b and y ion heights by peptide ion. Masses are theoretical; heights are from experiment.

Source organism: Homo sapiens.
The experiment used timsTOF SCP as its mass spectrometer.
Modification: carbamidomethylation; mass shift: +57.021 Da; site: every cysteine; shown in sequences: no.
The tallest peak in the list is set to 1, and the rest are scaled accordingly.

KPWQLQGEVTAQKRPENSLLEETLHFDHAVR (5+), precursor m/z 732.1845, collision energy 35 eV
	274.187 = 1.00 (y2)
	327.192 = 0.81 (b5^2)
	345.224 = 0.29 (y3)
	391.221 = 0.75 (b6^2)
	412.234 = 0.31 (b3)
	419.732 = 0.71 (b7^2)
	441.222 = 0.75 (y7^2)
	482.283 = 0.88 (y4)
	484.253 = 0.74 (b8^2)
	540.293 = 0.06 (b4)
	548.288 = 0.56 (y9^2)
	584.311 = 0.70 (b10^2)
	597.310 = 0.41 (y5)
	612.810 = 0.66 (y10^2)
	653.377 = 0.74 (b5)
	677.331 = 0.51 (y11^2)
	733.873 = 0.43 (y12^2)
	744.379 = 0.64 (y6)
	781.436 = 0.37 (b6)
	790.415 = 0.31 (y13^2)
	833.931 = 0.86 (y14^2)
	838.457 = 0.33 (b7)
	881.438 = 0.53 (y7)
	967.500 = 0.18 (b8)
	996.026 = 0.45 (b17^2)
	1039.542 = 0.41 (b18^2)
	1082.051 = 0.63 (y18^2)
	1224.612 = 0.53 (y10)

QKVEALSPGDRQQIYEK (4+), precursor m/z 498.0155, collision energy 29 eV
	257.161 = 0.54 (b2)
	276.155 = 0.28 (y2)
	356.229 = 0.17 (b3)
	439.219 = 0.90 (y3)
	482.764 = 1.00 (y7^2)
	485.272 = 0.65 (b4)
	513.267 = 0.39 (b10^2)
	540.278 = 0.37 (y8^2)
	552.303 = 0.72 (y4)
	556.309 = 0.72 (b5)
	568.788 = 0.82 (y9^2)
	591.317 = 0.46 (b11^2)
	617.315 = 0.94 (y10^2)
	655.347 = 0.57 (b12^2)
	660.831 = 0.69 (y11^2)
	669.393 = 0.14 (b6)
	680.361 = 0.52 (y5)
	717.373 = 0.55 (y12^2)
	719.376 = 0.55 (b13^2)
	817.413 = 0.50 (y14^2)
	866.947 = 0.50 (y15^2)
	964.521 = 0.45 (y7)

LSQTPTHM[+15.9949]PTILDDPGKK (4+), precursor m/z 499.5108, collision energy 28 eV
	275.208 = 0.55 (y2)
	329.182 = 0.46 (b3)
	332.229 = 0.56 (y3)
	386.714 = 0.53 (y7^2)
	429.282 = 1.00 (y4)
	456.716 = 0.59 (b8^2)
	542.306 = 0.51 (y10^2)
	544.309 = 0.11 (y5)
	659.336 = 0.45 (y6)
	765.389 = 0.15 (b7)
	772.420 = 0.43 (y7)
	783.403 = 0.53 (y14^2)
	832.403 = 0.49 (b15^2)
	885.504 = 0.43 (y8)
	912.424 = 0.28 (b8)
	986.552 = 0.33 (y9)
	1083.604 = 0.46 (y10)

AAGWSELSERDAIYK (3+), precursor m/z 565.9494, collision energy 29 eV
	310.176 = 0.56 (y2)
	473.214 = 0.24 (b5)
	494.297 = 0.53 (y4)
	547.796 = 0.54 (y9^2)
	602.257 = 0.36 (b6)
	612.317 = 0.34 (y10^2)
	655.833 = 1.00 (y11^2)
	748.873 = 0.17 (y12^2)
	775.368 = 0.21 (b14^2)
	777.383 = 0.88 (y13^2)
	812.902 = 0.19 (y14^2)
	981.500 = 0.19 (y8)

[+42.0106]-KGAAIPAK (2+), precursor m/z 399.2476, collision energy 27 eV
	218.150 = 0.61 (y2)
	228.134 = 0.28 (b2)
	299.171 = 1.00 (b3)
	315.203 = 0.97 (y3)
	370.208 = 0.48 (b4)
	428.287 = 0.27 (y4)
	483.293 = 0.39 (b5)
	499.324 = 0.57 (y5)
	570.361 = 0.51 (y6)
	580.345 = 0.37 (b6)
	627.382 = 0.78 (y7)

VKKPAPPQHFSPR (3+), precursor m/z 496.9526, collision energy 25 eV
	322.169 = 0.44 (y5^2)
	356.266 = 0.44 (b3)
	359.204 = 0.20 (y3)
	423.763 = 0.38 (b8^2)
	483.251 = 0.65 (y8^2)
	492.293 = 0.17 (b9^2)
	506.272 = 0.30 (y4)
	518.770 = 0.59 (y9^2)
	524.355 = 0.65 (b5)
	567.296 = 1.00 (y10^2)
	631.344 = 0.48 (y11^2)
	643.331 = 0.24 (y5)
	695.391 = 0.79 (y12^2)
	868.442 = 0.35 (y7)
	965.495 = 0.20 (y8)

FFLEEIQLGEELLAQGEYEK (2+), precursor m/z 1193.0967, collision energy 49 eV
	276.155 = 0.75 (y2)
	408.228 = 0.57 (b3)
	439.219 = 0.94 (y3)
	537.271 = 0.44 (b4)
	625.283 = 0.79 (y5)
	666.313 = 0.71 (b5)
	753.341 = 0.64 (y6)
	779.397 = 0.40 (b6)
	824.378 = 1.00 (y7)
	907.456 = 0.47 (b7)
	937.463 = 0.50 (y8)
	1020.540 = 0.33 (b8)
	1077.562 = 0.22 (b9)
	1179.589 = 0.63 (y10)

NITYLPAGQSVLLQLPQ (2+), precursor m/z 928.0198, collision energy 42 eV
	228.134 = 0.06 (b2)
	244.129 = 0.65 (y2)
	329.182 = 0.16 (b3)
	357.213 = 0.81 (y3)
	485.272 = 0.36 (y4)
	492.245 = 0.56 (b4)
	598.356 = 0.16 (y5)
	605.329 = 1.00 (b5)
	702.382 = 0.06 (b6)
	711.440 = 0.22 (y6)
	773.419 = 0.13 (b7)
	810.508 = 0.07 (y7)
	830.441 = 0.18 (b8)
	897.540 = 0.11 (y8)
	958.499 = 0.07 (b9)
	1025.599 = 0.11 (y9)
	1045.531 = 0.10 (b10)
	1082.620 = 0.07 (y10)
	1144.600 = 0.08 (b11)
	1153.658 = 0.06 (y11)
	1250.710 = 0.12 (y12)
	1257.684 = 0.07 (b12)
	1363.794 = 0.04 (y13)
	1370.768 = 0.08 (b13)
	1498.826 = 0.08 (b14)
	1611.911 = 0.01 (b15)